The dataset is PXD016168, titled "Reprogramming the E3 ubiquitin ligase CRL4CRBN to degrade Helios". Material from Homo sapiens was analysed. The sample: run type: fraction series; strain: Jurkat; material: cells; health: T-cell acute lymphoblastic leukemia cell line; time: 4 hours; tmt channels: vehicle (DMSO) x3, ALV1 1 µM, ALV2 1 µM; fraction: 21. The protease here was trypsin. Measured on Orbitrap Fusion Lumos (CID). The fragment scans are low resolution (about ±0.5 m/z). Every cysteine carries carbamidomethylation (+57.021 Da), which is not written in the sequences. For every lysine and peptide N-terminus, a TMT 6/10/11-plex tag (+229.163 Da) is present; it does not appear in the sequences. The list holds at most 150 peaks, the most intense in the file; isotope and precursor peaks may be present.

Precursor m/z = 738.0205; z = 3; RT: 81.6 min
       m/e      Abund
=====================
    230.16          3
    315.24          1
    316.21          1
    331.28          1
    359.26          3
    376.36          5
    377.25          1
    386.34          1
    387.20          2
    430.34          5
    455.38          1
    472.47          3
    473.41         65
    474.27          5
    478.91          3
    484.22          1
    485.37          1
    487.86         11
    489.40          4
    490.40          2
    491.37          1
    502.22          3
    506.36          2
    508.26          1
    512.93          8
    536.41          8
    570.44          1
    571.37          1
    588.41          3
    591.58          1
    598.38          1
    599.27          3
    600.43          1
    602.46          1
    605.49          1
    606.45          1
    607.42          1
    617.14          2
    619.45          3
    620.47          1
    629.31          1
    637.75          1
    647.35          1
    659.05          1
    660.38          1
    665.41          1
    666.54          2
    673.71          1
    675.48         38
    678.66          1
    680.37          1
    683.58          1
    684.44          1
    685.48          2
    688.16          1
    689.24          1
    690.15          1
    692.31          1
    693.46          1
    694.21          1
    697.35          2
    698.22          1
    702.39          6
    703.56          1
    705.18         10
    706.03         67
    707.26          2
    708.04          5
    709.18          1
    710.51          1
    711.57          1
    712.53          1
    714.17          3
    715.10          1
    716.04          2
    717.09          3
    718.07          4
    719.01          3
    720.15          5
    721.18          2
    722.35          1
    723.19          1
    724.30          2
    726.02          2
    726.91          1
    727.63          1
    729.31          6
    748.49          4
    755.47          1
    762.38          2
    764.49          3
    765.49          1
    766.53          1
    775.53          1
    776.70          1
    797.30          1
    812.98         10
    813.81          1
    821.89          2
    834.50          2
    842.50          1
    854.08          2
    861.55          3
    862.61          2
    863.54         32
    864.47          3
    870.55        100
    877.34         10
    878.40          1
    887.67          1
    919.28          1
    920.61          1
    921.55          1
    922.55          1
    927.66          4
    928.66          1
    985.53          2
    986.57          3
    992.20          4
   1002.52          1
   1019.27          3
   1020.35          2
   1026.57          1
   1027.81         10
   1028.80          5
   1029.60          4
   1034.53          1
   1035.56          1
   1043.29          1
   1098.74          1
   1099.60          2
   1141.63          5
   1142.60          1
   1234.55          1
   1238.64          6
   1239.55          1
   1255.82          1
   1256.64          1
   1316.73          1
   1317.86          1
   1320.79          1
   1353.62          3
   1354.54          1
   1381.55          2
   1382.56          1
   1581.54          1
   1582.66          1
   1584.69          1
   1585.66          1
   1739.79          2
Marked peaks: 870.55 [b12++], 473.41 [y2], 675.48 [y9++], 863.54 [b5], 812.98 [b11++], 536.41 [y7++], 1238.64 [b8-H2O], 474.27 [y2 M+1], 430.34 [y5++], 376.36 [y1], 1141.63 [b7], 927.66 [y13++], 748.49 [b4], 619.45 [b3], 1353.62 [b9], 864.47 [b5 M+1], 359.26 [b1], 588.41 [y3], 861.55 [b12-H2O++], 478.91 [y6++], 506.36 [b2], 666.54 [y9-H2O++], 685.48 [y4-H2O], 1239.55 [b8-H2O M+1], 377.25 [y1 M+1], 1142.60 [b7 M+1], 1354.54 [b9 M+1], 620.47 [b3 M+1]
Top hit: EFLEDYDDD[Dehydrated]RDDPK, 50%; alternatively EFLEDYDD[Dehydrated]DRDDPK, 35%
The doubt is over which residue is modified.
From protein: RNA-binding protein 25 (RBM25, P49756)
Residues: 498-511
Taxon: Homo sapiens